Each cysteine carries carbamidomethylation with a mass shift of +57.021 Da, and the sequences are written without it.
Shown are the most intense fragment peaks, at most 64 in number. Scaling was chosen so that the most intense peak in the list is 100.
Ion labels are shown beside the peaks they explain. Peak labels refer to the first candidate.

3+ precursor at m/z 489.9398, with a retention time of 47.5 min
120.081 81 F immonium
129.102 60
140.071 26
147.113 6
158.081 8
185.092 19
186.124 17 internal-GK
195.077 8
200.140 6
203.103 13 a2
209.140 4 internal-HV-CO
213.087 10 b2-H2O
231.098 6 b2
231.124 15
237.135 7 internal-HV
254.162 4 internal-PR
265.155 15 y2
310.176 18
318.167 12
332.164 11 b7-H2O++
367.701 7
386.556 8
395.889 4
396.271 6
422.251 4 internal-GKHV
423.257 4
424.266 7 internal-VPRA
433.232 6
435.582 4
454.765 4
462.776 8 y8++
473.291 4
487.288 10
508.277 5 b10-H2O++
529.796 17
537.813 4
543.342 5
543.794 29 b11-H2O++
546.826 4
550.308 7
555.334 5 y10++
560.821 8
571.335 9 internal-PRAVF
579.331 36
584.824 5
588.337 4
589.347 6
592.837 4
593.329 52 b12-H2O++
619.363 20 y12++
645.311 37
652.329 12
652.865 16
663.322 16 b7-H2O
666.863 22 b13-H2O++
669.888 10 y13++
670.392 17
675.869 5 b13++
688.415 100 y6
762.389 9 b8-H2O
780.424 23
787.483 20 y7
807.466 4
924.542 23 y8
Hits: {"ETGAGKHVPRAVFV": 0.99}
Elemental formula: C66H106N20O18 | Mass error: -1.2 ppm | Share of listed intensity explained: 54% | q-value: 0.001 | Measured neutral mass: 1466.798 Da | Peptide ends: one end was not made by the enzyme | Residues the ladder does not order: G3-A4, G5-K6, P9-V12

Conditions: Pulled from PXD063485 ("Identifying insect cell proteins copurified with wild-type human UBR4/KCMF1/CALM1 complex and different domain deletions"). Source organism: Trichoplusia ni. Conditions of this sample: strain: High Five cells; material: purified recombinant human UBR4/KCMF1/CALM1 complex with copurified insect proteins; extract: HisTrap affinity and size-exclusion purification. Protein digestion was performed with Asp-N. Spectra from Orbitrap Exploris 480, fragmentation method HCD.